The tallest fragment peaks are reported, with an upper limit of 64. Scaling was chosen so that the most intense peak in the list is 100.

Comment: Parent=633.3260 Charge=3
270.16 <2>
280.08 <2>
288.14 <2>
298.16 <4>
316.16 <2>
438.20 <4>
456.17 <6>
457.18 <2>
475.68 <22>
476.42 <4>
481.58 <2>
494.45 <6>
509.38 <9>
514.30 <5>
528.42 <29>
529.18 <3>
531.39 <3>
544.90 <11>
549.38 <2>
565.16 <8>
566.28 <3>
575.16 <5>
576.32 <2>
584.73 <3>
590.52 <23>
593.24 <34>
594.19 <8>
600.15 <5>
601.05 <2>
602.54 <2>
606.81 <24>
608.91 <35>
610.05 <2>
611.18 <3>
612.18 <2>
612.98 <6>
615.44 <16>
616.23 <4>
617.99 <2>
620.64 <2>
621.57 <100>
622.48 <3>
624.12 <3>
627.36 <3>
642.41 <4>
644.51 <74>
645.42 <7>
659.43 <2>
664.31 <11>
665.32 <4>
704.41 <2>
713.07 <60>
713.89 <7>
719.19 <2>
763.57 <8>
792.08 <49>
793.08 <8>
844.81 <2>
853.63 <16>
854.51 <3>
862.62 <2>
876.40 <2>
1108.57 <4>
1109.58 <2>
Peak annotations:
y4	531.39
y8²⁺	494.45
y9²⁺ +T	544.90
y10²⁺ +Q	608.91
y11²⁺ +A	644.51
y12²⁺ +H	713.07
y12³⁺	475.68
y13²⁺ +T	763.57
y13³⁺	509.38
y14²⁺ +G	792.08
y14³⁺	528.42
y15³⁺ +W	590.52
b2 +EW	316.16
b5 +GTH	611.18
b15²⁺	862.62
y4-NH3	514.30
y5-NH3	642.41
b2-H2O	298.16
b5-H2O	593.24
b6-H2O	664.31
b15-H2O²⁺	853.63
b5-H2O 13C	594.19
b6-H2O 13C	665.32
Candidate peptides:
1. EWGTHAQTSQIQSIRR (confidence 99%)
Mods: none
Elemental formula: C80H128N28O26
Explained intensity: 61%
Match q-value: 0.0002
Protein match: Beta-crystallin A3 (Cryba1, P14881)
Protein positions: 197-212
Taxon: Rattus norvegicus
Observed mass: 1896.956 Da

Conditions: Sample source (organism): Rattus norvegicus. The sample: strain: Brown Norway; material: retina. Digestion enzyme: trypsin. Run on LTQ Orbitrap Velos. Fragment masses are of low resolution, good to about 0.5 m/z.